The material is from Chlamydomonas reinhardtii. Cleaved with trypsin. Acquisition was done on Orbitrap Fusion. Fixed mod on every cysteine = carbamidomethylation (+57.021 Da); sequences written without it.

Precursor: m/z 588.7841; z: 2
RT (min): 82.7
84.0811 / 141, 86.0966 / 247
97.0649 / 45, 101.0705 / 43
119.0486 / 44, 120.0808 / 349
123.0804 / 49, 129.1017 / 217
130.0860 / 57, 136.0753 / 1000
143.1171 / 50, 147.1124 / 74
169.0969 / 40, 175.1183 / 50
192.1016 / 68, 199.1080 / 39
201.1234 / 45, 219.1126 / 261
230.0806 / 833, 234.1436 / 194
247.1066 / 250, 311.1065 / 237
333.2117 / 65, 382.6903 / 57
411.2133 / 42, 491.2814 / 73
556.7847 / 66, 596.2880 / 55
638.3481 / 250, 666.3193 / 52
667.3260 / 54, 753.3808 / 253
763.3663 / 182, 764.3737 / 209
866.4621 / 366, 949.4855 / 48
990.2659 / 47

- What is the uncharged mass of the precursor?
  1175.554 Da [(m/z − 1.00728) × 2].

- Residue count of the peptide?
  Peptide length = 10 residues.

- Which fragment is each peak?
  84.0811 = imm. K-NH3, 86.0966 = imm. L/I, 120.0808 = imm. F, 129.1017 = y_1-H2O, 130.0860 = y_1-NH3, 136.0753 = imm. Y, 147.1124 = y_1, 201.1234 = internal TV, 234.1436 = y_2, 247.1066 = b_2-CH4SO, 311.1065 = b_2, 333.2117 = y_3, 491.2814 = y_5, 556.7847 = p-CH4SO++, 638.3481 = y_6, 753.3808 = y_7, 866.4621 = y_8

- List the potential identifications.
  YM[Oxidation]LDFGTVSK, 99%

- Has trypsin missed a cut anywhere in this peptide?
  No missed cleavages.

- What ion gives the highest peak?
  m/z 136.0753 is identified as imm. Y, representing the immonium ion of tyrosine.

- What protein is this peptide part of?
  Ubiquitin-like modifier-activating enzyme 5 (CHLRE_13g582350v5, A0A2K3D0H6), residues 332 to 341.

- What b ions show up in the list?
  b2.